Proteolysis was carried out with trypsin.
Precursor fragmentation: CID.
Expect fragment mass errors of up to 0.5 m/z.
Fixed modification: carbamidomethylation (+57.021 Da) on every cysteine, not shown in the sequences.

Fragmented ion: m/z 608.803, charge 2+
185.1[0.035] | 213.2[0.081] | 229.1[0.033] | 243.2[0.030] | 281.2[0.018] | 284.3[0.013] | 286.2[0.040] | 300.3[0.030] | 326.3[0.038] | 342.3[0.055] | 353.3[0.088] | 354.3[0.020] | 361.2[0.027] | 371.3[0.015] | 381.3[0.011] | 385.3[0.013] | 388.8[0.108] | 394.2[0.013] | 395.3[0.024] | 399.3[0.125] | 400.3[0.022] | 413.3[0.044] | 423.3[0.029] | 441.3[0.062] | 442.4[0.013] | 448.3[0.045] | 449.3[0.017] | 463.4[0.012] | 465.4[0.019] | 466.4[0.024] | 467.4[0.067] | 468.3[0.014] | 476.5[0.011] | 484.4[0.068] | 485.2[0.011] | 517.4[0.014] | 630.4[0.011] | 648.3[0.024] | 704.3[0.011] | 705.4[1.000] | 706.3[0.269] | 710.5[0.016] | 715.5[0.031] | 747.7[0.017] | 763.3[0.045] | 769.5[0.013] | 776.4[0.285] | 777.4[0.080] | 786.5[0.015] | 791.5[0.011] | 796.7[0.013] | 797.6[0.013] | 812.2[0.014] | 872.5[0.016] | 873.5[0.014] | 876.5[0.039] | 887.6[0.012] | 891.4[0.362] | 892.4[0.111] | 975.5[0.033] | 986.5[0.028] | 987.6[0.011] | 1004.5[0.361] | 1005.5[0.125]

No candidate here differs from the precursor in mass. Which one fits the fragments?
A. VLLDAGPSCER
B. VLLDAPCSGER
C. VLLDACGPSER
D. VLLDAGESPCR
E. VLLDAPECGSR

Answer: B (VLLDAPCSGER). b and y ions matched to peaks: 10 for A, 12 for B, 9 for C, 10 for D and 9 for E.

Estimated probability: 0.99
Ions assigned:
  185.1 a2
  213.2 b2
  286.2 y2-H2O
  326.3 b3
  353.3 y6++
  361.2 y3
  388.8 y7++
  413.3 a4
  423.3 b4-H2O
  441.3 b4
  442.4 b4 isotope
  448.3 y4
  449.3 y4 isotope
  484.4 a5
  705.4 y6
  706.3 y6 isotope
  776.4 y7
  777.4 y7 isotope
  891.4 y8
  892.4 y8 isotope
  986.5 y9-H2O
  1004.5 y9
  1005.5 y9 isotope